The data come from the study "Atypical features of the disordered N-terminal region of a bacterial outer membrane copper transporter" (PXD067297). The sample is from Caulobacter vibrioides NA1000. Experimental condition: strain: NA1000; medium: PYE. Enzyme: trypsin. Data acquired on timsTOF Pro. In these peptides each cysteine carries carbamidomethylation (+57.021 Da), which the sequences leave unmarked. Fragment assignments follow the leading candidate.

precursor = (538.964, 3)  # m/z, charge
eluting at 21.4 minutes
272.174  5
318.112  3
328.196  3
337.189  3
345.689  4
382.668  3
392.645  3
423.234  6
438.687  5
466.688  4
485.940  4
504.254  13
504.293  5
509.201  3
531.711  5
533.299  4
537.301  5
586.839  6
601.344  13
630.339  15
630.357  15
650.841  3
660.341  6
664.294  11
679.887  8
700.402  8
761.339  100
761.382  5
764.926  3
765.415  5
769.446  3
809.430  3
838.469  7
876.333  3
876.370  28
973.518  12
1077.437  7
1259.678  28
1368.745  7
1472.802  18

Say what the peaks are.
* 601.344 = y5
* 700.402 = y6 +V
* 537.301 = y9²⁺ +VHH
* 586.839 = y10²⁺ +V
* 1259.678 = y11 +S
* 630.357 = y11²⁺
* 679.887 = y12²⁺ +V
* 1472.802 = y13 +N
* 761.382 = b8-NH3
* 533.299 = p-NH3³⁺
* 423.234 = int SVVH

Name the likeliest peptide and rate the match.
AANVSVVHHVNQALR
Confidence in the match: almost certain

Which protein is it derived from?
Protein translocase subunit SecA (secA, B8H392), residues 291 to 305.

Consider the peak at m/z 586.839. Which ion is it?
m/z 586.839 is labelled y10²⁺, which refers to the last 10 residues (VVHHVNQALR), charge 2+.